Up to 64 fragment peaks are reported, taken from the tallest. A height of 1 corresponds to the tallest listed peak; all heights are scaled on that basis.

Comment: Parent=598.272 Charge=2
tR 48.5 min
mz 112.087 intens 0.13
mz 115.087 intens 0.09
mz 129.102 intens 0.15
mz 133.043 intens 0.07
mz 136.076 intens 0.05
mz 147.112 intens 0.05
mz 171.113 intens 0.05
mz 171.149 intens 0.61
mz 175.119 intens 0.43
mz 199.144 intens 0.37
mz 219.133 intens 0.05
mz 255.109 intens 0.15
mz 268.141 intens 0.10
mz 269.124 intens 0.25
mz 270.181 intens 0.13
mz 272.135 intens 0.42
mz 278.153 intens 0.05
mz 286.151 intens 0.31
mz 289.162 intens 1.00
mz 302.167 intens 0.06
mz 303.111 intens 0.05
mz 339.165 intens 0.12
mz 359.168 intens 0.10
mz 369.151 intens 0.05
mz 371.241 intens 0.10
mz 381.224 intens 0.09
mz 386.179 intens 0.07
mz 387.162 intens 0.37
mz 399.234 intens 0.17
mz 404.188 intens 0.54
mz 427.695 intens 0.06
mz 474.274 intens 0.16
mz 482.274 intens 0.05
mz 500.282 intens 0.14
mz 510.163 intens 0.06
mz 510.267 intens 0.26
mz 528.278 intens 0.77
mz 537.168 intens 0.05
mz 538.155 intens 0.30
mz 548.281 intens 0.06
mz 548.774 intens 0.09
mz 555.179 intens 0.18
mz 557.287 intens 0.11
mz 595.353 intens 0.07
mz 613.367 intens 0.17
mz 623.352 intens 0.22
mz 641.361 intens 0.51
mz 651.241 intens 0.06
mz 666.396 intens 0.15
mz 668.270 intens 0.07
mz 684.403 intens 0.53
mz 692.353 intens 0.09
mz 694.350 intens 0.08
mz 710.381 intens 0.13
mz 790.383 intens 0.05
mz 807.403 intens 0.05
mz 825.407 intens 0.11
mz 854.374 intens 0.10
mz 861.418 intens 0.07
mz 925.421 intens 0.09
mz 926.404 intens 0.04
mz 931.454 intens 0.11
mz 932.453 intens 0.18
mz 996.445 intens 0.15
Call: ERLELC(triox)DNR
Estimated probability: 90%
Modified residues: trioxidation on C6; Elemental formula: C45H78N16O20S; Calculated mass: 1194.5299 Da; Cleavages seen: 7 of 8; Protein's organism: Mus musculus; Order taken from the database: E1-R2
Interpreted peaks:
  289.16 y(2)
  528.28 b(4)
  404.19 y(3)
  641.36 b(5)
  175.12 y(1)
  272.14 y(2)-NH3
  387.16 y(3)-NH3
  286.15 b(2)
  538.16 y(4)-NH3
  510.27 b(4)-H2O
  269.12 b(2)-NH3
  623.35 b(5)-H2O
  555.18 y(4)
  399.23 b(3)
  613.37 a(5)
  500.28 a(4)
  112.09 imm(R-NH3)
  371.24 a(3)
  268.14 b(2)-H2O
  381.22 b(3)-H2O
  668.27 y(5)
  386.18 y(3)-H2O
  651.24 y(5)-NH3
  537.17 y(4)-H2O

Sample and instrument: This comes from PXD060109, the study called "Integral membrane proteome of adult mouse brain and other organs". The sample is from Mus musculus. Conditions of this sample: genotype: wild type; material: heart; extract: integral membrane fraction (carbonate-extracted); time: adult. Proteins were cut into peptides with trypsin.